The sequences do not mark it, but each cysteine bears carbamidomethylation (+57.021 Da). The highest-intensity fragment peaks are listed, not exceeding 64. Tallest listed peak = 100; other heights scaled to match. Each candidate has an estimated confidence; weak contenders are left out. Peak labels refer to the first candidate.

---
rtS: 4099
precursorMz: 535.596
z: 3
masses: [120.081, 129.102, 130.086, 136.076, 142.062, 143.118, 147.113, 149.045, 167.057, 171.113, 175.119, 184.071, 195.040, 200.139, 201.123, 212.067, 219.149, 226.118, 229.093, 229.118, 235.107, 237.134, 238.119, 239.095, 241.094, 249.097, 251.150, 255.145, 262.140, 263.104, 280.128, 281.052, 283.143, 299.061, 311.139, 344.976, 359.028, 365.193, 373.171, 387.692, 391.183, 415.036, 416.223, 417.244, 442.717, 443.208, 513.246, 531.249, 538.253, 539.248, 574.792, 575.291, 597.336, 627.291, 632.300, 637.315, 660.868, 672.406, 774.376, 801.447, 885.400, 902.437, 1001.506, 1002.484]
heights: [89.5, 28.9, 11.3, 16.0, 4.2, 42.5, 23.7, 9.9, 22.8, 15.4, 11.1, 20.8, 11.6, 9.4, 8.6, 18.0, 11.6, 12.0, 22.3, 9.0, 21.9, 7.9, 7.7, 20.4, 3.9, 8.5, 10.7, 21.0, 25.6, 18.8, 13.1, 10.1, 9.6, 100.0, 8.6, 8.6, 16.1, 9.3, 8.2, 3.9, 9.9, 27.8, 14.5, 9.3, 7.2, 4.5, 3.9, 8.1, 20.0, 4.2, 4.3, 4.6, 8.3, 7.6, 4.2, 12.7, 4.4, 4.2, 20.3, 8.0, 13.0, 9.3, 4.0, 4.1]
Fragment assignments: immonium F at 120.081 | y1-H2O at 129.102 | y1-NH3 at 130.086 | y1 at 147.113 | b2-NH3 at 212.067 | b2 at 229.093 | y2 at 262.140 | internal VQH at 365.193 | y3-H2O at 373.171 | y6(2+) at 387.692 | y3 at 391.183 | y7-H2O(2+) at 442.717 | y7-NH3(2+) at 443.208 | internal HVFE at 513.246 | y4 at 538.253 | y9(2+) at 574.792 | y9(2+)+i at 575.291 | y10(2+) at 632.300 | y5 at 637.315 | y6 at 774.376 | y7-NH3 at 885.400 | y7 at 902.437 | y8 at 1001.506
Possible peptides:
* NNIDFVQHVFEDK (0.99)
Monoisotopic mass: 1603.7631 Da; Cleavages seen: 11 of 12; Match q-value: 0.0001; Protein: Peptidase M3A/M3B catalytic domain-containing protein (DPMN_137529, A0A9D4G236); Residues: 65-77

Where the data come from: Species of origin: Dreissena polymorpha. Proteins were digested with trypsin. The peptides were measured on Q Exactive HF.